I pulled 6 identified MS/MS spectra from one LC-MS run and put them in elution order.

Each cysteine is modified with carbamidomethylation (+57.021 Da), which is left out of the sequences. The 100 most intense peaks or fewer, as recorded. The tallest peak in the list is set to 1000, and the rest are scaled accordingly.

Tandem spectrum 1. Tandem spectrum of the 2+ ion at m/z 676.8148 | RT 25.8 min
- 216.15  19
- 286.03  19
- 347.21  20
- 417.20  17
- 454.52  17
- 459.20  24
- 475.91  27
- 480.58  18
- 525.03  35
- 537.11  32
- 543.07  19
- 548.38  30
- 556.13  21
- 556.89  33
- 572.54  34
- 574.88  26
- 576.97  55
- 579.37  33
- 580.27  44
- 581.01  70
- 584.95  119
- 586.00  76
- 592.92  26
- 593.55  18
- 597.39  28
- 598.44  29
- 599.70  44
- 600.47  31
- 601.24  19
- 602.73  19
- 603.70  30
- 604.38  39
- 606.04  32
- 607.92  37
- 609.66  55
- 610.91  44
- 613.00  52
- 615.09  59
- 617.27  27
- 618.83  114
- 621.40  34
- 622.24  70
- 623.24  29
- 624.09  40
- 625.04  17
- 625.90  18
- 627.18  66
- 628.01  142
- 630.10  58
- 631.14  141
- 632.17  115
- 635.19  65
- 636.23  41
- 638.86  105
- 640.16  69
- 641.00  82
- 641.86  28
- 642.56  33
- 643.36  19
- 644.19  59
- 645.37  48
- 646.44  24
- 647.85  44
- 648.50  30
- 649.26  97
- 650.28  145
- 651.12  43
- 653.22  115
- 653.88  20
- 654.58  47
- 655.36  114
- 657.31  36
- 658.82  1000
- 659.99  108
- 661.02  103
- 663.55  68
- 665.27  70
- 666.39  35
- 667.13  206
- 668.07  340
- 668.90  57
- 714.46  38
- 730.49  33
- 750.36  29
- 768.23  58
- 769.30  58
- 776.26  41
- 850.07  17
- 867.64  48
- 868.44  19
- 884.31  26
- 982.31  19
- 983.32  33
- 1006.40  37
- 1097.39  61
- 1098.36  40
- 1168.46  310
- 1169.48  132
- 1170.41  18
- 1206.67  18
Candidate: AIADN(+0.98)VEYEAEK
Estimated probability: 95%
Close rivals: nothing close
Backbone bonds with an ion: 5 of 11
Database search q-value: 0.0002
Species: Eubacterium limosum
Peak annotations:
y4 475.91
y5 638.86
y6 768.23
y10 1168.46
y11^2 641.00
b6 584.95
y10 isotope 1169.48

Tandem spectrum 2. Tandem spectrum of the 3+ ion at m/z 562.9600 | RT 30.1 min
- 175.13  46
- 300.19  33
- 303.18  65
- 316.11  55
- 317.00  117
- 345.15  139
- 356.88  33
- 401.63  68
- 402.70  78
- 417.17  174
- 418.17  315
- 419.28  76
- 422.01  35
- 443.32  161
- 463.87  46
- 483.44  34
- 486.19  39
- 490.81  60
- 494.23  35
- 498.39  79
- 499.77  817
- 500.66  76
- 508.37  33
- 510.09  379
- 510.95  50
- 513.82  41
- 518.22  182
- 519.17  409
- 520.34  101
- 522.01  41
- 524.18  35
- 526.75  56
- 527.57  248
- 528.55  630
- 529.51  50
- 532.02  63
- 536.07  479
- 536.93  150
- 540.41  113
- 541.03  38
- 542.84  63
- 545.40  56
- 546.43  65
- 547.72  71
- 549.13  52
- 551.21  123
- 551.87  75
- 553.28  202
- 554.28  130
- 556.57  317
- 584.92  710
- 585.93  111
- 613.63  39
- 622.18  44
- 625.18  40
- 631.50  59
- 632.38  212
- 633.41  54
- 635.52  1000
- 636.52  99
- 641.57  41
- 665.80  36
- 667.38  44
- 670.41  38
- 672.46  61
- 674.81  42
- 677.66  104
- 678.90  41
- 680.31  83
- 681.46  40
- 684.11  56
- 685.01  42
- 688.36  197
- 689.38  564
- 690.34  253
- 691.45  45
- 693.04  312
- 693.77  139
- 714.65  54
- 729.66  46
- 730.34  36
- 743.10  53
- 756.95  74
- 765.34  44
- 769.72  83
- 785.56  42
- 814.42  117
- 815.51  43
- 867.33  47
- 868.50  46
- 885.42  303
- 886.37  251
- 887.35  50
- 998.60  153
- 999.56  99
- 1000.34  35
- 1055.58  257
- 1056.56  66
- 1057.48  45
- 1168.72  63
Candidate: VGATADDIAAIGITN(+0.98)QR
Estimated probability: 95%
Close rivals: nothing close
Backbone bonds with an ion: 10 of 16
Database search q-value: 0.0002
Species: Eubacterium limosum
Peak annotations:
y1 175.13
y2 303.18
y3 418.17
y4 519.17
y5 632.38
y6 689.38
y6^2 345.15
y13^2 680.31
y14^2 730.34
b9 814.42
b10 885.42
b10^2 443.32
b11 998.60
b11^2 499.77
b12 1055.58
b12^2 528.55
b13 1168.72
b13^2 584.92
b14^2 635.52
b15^2 693.04
y3 isotope 419.28
y4 isotope 520.34
y5 isotope 633.41
y6 isotope 690.34
b9 isotope 815.51
b11 isotope 999.56
b12 isotope 1056.56

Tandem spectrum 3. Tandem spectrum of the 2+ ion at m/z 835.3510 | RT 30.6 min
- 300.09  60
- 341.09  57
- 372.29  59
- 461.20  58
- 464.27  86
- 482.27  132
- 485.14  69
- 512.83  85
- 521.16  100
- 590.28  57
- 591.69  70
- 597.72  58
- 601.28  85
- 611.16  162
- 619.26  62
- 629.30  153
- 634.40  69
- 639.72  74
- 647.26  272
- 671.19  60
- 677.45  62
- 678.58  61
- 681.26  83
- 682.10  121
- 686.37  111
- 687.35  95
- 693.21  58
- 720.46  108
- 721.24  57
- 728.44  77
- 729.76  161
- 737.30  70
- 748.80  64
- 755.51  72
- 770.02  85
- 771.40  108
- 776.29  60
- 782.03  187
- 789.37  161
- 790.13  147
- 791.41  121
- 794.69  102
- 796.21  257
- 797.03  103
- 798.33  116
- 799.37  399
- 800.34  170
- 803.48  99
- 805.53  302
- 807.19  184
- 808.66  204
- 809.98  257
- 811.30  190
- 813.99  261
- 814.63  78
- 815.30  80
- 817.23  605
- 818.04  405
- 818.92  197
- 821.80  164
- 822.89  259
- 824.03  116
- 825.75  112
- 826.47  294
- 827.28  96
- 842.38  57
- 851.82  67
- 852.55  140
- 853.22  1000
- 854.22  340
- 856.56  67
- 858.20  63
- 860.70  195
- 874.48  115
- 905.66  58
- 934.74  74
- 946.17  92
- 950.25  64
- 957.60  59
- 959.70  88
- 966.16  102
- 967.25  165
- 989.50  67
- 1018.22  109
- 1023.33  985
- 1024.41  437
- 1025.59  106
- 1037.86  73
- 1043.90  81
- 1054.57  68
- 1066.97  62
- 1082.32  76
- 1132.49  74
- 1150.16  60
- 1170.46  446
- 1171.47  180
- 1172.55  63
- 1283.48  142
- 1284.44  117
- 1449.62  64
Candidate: EAGELFGLGN(+0.98)CCEGR
Estimated probability: 99%
Close rivals: nothing close
Backbone bonds with an ion: 7 of 14
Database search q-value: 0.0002
Species: Eubacterium limosum
Peak annotations:
y4 521.16
y5 681.26
y6 796.21
y7 853.22
y9 1023.33
y10 1170.46
y11 1283.48
b6 647.26
b8 817.23
b9 874.48
b10 989.50
b6-H2O 629.30
b8-H2O 799.37
b11-NH3 1132.49
a6 619.26
a8 789.37
precursor-H2O^2 826.47
y6 isotope 797.03
b8-H2O isotope 800.34
b8 isotope 818.04
y7 isotope 854.22
y9 isotope 1024.41
y10 isotope 1171.47
y11 isotope 1284.44

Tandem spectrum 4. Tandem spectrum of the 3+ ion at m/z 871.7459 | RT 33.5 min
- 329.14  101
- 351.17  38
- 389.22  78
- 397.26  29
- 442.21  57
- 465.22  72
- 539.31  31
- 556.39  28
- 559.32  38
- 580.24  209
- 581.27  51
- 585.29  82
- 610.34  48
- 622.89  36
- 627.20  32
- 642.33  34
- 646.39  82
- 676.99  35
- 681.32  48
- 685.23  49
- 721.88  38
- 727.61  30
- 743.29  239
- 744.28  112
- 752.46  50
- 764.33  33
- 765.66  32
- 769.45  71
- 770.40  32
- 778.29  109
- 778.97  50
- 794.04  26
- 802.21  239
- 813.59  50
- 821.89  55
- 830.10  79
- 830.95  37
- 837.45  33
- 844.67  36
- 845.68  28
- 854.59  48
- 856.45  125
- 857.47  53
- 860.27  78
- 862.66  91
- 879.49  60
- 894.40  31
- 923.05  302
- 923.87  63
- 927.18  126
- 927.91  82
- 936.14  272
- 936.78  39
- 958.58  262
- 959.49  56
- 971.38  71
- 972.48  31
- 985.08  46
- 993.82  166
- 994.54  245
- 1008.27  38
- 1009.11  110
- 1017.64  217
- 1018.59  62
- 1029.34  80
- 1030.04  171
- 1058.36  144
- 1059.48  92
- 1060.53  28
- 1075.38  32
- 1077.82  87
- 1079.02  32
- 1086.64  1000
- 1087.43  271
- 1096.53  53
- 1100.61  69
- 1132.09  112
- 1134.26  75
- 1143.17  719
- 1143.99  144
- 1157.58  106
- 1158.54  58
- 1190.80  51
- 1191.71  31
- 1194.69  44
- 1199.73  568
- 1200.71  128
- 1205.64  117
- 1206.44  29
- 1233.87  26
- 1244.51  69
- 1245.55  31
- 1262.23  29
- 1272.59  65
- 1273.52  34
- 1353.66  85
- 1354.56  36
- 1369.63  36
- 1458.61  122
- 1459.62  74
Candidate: TNLINAAAGEREEWSDLYN(+0.98)NFGK
Estimated probability: 85%
Close rivals: TNLINAAAGEREEWSDLYNN(+0.98)FGK (prob. 10%)
The fragments leave the site open.
Backbone bonds with an ion: 17 of 22
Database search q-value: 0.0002
Species: Eubacterium limosum
Peak annotations, assuming the first:
y3 351.17
y4 465.22
y5 580.24
y6 743.29
y7 856.45
y8 971.38
y9 1058.36
y10 1244.51
y14^2 894.40
y15^2 923.05
y16^2 958.58
y17^2 993.82
y18^2 1029.34
y19^2 1086.64
y20^2 1143.17
y21^2 1199.73
b3 329.14
b4 442.21
b6 627.20
b13 1369.63
b14^2 778.29
b16^2 879.49
b17^2 936.14
b18^2 1017.64
b20^2 1132.09
b21^2 1205.64
b17-H2O^2 927.18
y5 isotope 581.27
y6 isotope 744.28
y7 isotope 857.47
y8 isotope 972.48
y9 isotope 1059.48
y10 isotope 1245.55

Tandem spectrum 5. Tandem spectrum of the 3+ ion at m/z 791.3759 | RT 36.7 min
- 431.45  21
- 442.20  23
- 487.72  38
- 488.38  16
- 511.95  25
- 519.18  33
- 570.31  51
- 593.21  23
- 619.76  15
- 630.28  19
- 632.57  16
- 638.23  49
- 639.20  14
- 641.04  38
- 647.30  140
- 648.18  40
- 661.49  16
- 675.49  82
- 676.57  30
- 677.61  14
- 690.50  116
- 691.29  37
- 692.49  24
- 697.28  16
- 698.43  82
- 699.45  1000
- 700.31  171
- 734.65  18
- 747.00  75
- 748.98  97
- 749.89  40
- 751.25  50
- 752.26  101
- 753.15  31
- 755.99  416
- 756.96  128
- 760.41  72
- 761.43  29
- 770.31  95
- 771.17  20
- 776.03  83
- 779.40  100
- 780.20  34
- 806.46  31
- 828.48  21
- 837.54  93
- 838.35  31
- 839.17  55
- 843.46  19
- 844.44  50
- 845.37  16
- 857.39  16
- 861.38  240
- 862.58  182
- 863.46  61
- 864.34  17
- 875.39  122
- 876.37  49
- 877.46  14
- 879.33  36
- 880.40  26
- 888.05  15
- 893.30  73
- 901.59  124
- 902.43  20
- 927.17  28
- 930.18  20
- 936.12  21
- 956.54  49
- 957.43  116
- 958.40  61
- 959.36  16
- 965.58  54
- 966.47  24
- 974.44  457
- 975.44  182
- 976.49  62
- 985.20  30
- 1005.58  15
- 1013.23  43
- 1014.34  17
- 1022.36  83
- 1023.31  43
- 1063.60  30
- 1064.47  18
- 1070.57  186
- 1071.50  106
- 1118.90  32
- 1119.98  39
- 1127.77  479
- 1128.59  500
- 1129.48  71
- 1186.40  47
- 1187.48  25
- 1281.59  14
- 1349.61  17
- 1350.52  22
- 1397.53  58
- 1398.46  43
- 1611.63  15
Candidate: INDVQQYLPDYFDIKDGDNV with an M+1 precursor
Estimated probability: 99%
Close rivals: nothing close
Backbone bonds with an ion: 13 of 19
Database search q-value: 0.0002
Species: Eubacterium limosum
Peak annotations:
y5 519.18
y6 647.30
y7 760.41
y8 875.39
y9 1022.36
y10^2 593.21
y12 1397.53
y12^2 699.45
y13^2 755.99
y14^2 837.54
y15^2 901.59
y16^2 965.58
b4 442.20
b5 570.31
b6 698.43
b7 861.38
b8 974.44
b10 1186.40
b11 1349.61
b11^2 675.49
b12^2 748.98
b13^2 806.46
b15^2 927.17
b18^2 1070.57
b19^2 1127.77
y12-H2O^2 690.50
b7-NH3 844.44
b8-NH3 957.43
y6 isotope 648.18
y7 isotope 761.43
b7-NH3 isotope 845.37
y8 isotope 876.37
b8-NH3 isotope 958.40
b8 isotope 975.44
y9 isotope 1023.31
b10 isotope 1187.48
y12 isotope 1398.46

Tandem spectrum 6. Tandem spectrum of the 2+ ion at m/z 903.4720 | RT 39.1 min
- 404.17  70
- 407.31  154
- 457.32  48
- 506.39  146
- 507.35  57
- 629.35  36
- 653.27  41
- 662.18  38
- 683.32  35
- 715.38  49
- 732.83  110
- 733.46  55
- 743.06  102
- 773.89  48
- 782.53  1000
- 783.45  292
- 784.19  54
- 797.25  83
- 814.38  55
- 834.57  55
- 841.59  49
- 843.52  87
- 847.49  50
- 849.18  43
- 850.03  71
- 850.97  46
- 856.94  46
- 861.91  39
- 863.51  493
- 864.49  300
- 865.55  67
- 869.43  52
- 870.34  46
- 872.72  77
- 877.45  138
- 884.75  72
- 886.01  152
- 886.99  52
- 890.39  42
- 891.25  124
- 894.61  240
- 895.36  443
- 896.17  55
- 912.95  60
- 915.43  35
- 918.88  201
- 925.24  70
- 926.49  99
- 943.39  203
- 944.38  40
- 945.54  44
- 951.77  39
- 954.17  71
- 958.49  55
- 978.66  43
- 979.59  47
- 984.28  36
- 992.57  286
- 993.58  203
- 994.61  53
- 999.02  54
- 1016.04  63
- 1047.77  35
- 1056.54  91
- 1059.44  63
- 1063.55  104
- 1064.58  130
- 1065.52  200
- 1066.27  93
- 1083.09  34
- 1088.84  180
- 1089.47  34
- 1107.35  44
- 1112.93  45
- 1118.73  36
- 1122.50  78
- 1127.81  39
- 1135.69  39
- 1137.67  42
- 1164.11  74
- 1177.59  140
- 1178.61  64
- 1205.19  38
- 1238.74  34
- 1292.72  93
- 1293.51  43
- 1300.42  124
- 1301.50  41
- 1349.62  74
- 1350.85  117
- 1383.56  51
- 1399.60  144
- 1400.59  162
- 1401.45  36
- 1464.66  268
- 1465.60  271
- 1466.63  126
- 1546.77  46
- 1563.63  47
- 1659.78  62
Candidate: IEVN(+0.98)GDNAEPLFVFLK
Estimated probability: 98%
Close rivals: nothing close
Backbone bonds with an ion: 12 of 15
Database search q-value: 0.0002
Peak annotations:
y3 407.31
y4 506.39
y5 653.27
y7 863.51
y8 992.57
y9 1063.55
y10 1177.59
y11 1292.72
y12 1349.62
y13 1464.66
y13^2 732.83
y14^2 782.53
b4 457.32
b6 629.35
b8 814.38
b9 943.39
b13 1399.60
b15 1659.78
b8-NH3 797.25
a7 715.38
a9 915.43
precursor-H2O^2 894.61
precursor-NH3^2 895.36
y4 isotope 507.35
y7 isotope 864.49
b9 isotope 944.38
y8 isotope 993.58
y10 isotope 1178.61
y13 isotope 1465.60

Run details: This one is from Eubacterium limosum. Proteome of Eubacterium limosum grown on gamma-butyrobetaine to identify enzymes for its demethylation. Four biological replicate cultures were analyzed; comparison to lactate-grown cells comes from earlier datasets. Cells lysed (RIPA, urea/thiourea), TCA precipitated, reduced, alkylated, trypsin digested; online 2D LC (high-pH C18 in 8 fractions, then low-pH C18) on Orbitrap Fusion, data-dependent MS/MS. Experimental condition: strain: ATCC 8486; genome: CP019962.1; material: cells; treatment: gamma-butyrobetaine as growth substrate; dose: 50 mM; medium: defined anaerobic low salt medium. The proteins underwent trypsin digestion. Instrument for these spectra: Orbitrap Fusion. The fragment scans are low resolution (about ±0.5 m/z).